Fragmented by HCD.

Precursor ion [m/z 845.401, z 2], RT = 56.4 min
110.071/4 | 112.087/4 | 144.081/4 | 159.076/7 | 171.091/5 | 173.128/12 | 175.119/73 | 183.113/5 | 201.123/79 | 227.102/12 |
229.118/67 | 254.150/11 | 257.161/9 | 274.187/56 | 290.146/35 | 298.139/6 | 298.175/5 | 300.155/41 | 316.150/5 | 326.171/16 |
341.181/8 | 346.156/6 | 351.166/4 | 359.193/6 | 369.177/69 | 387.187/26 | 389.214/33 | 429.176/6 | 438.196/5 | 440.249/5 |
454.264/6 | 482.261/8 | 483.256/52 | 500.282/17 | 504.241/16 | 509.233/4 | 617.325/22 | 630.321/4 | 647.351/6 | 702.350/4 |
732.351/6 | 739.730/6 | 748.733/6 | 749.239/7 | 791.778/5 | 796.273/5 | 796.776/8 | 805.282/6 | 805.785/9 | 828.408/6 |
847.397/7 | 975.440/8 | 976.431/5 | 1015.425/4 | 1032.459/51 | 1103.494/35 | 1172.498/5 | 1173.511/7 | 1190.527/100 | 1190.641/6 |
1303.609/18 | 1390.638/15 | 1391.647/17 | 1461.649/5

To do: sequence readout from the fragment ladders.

Given a precursor m/z of 845.401 and a charge of 2+, the neutral mass equals 1688.787 Da.

y series, read from the C-terminus, starting from water plus a proton (19.018):
y1 175.119: +156.101 = R
y2 290.146: +115.027 = D
y3 389.214: +99.068 = V
y4 504.241: +115.027 = D
y5 617.325: +113.084 = L/I
y6 732.351: +115.026 = D
y8 975.440: +243.089 = a mass that would fit D + Q, or E + N, or G + W
y9 1032.459: +57.019 = G
y10 1103.494: +71.035 = A
y11 1190.527: +87.033 = S
y12 1303.609: +113.082 = L/I
y13 1390.638: +87.029 = S
From the last y ion up to MH+: 299.16 = a mass that would fit L/I + W

Start at 1.007 (a proton) and follow the b series from the N-terminus:
b2 229.118: +228.111 = a mass that would fit D + L/I, or E + V, or M + P
b3 300.155: +71.037 = A
b4 387.187: +87.032 = S

That gives <228.111>ASLSAG<243.089>DLDVDR; these steps do not settle the rest. I and L are not distinguished.

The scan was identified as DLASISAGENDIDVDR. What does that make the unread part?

228.111: DL, 228.111 by calculation
243.089: EN, 243.086 by calculation
Calculated mass 1688.785 Da; observed 1688.787 Da.

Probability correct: 99%
Assigned peaks: y11 1190.527, a2 201.123, y1 175.119, b4-H2O 369.177, b2 229.118, y9 1032.459, b3 300.155, y2 290.146, y10 1103.494, y3 389.214, b4 387.187, y5 617.325, y12 1303.609, y13 isotope 1391.647, y4 504.241, y13 1390.638, b5-H2O 482.261, y8 975.440, y11-NH3 1173.511, AS internal 159.076, y6 732.351, a4 359.193, imm. R-NH3 112.087, y9-NH3 1015.425